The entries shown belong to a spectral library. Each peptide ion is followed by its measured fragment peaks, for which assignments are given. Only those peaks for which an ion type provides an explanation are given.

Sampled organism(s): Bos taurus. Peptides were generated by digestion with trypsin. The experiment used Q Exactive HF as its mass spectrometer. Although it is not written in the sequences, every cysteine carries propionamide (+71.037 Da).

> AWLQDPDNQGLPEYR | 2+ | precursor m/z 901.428
-----
136.076 ; intensité 12 (imm Y)
175.120 ; intensité 13 (y1)
230.130 ; intensité 17 (a2)
244.094 ; intensité 17 (int QD)
258.124 ; intensité 84 (b2)
338.179 ; intensité 24 (y2)
357.177 ; intensité 33 (int LQD)
371.209 ; intensité 24 (b3)
564.279 ; intensité 78 (y4)
594.787 ; intensité 14 (y10^2)
976.473 ; intensité 28 (y8)
1188.562 ; intensité 100 (y10)
1303.587 ; intensité 30 (y11)
-----
Reliability: almost certain, 99%

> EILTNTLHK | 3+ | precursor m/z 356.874
-----
74.061 ; intensité 17 (y1^2)
84.045 ; intensité 10 (imm E-H2O)
84.081 ; intensité 13 (imm K-NH3)
86.097 ; intensité 100 (imm L/I)
110.072 ; intensité 6 (imm H)
129.102 ; intensité 12 (y1-H2O)
130.086 ; intensité 5 (y1-NH3)
147.113 ; intensité 12 (y1)
215.138 ; intensité 9 (a2)
266.161 ; intensité 5 (y2-H2O)
284.171 ; intensité 5 (y2)
413.743 ; intensité 8 (y7^2)
498.303 ; intensité 6 (y4)
612.345 ; intensité 8 (y5)
713.390 ; intensité 6 (y6)
-----
Reliability: almost certain, 99%

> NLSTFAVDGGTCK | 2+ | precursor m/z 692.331
-----
129.102 ; intensité 21 (y1-H2O)
200.139 ; intensité 100 (a2)
228.134 ; intensité 47 (b2)
398.200 ; intensité 17 (b4-H2O)
536.250 ; intensité 20 (y5)
651.277 ; intensité 17 (y6)
750.339 ; intensité 22 (y7)
821.382 ; intensité 19 (y8)
968.449 ; intensité 27 (y9)
1156.529 ; intensité 39 (y11)
-----
Reliability: almost certain, 99%